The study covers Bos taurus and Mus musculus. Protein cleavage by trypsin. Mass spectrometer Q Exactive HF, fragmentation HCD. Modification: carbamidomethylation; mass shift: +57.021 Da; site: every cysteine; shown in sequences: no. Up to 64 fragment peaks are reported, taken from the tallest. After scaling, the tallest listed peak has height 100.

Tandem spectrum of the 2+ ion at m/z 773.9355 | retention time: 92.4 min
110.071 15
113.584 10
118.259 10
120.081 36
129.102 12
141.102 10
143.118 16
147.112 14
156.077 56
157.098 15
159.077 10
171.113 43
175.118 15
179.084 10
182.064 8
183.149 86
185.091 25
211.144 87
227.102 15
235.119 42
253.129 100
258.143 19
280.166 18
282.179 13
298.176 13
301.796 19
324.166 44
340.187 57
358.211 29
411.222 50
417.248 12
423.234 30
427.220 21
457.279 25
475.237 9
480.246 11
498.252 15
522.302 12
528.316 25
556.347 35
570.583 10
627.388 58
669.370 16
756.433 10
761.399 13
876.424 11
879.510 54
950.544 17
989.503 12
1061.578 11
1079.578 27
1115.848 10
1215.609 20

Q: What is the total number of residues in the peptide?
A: 15 amino acid residues.

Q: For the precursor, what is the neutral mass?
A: It comes to 1545.856 Da, via (m/z − 1.00728) × 2.

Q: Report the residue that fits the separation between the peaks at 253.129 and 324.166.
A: The observed gap, 71.037, agrees with the residue mass of alanine (A), 71.037.

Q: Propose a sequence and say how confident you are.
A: VASPLEAPIFVVAPH
Estimated confidence: 0.99

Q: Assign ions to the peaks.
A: 110.071 -> immonium H, 120.081 -> immonium F, 143.118 -> a2, 156.077 -> y1, 171.113 -> b2, 235.119 -> y2-H2O, 253.129 -> y2, 258.143 -> b3, 280.166 -> int(SPL-H2O), 282.179 -> int(API), 298.176 -> int(SPL), 324.166 -> y3, 340.187 -> int(PLE), 358.211 -> int(PIF), 411.222 -> int(PLEA), 417.248 -> int(FVVA), 423.234 -> y4, 427.220 -> int(SPLE), 457.279 -> int(PIFV), 522.302 -> y5, 556.347 -> int(PIFVV), 627.388 -> int(PIFVVA), 669.370 -> y6, 879.510 -> y8, 950.544 -> y9, 1061.578 -> y10-H2O, 1079.578 -> y10

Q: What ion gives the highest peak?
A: You are looking at y2 at m/z 253.129, which corresponds to the last 2 residues (PH), charge 1+.

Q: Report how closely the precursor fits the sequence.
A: The error is +0.6 ppm, given a calculated m/z of 773.9350.

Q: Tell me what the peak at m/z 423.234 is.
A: m/z 423.234 is labelled y4, which refers to the last 4 residues (VAPH), charge 1+.

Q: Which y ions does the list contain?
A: y1, y2, y3, y4, y5, y6, y8, y9 and y10.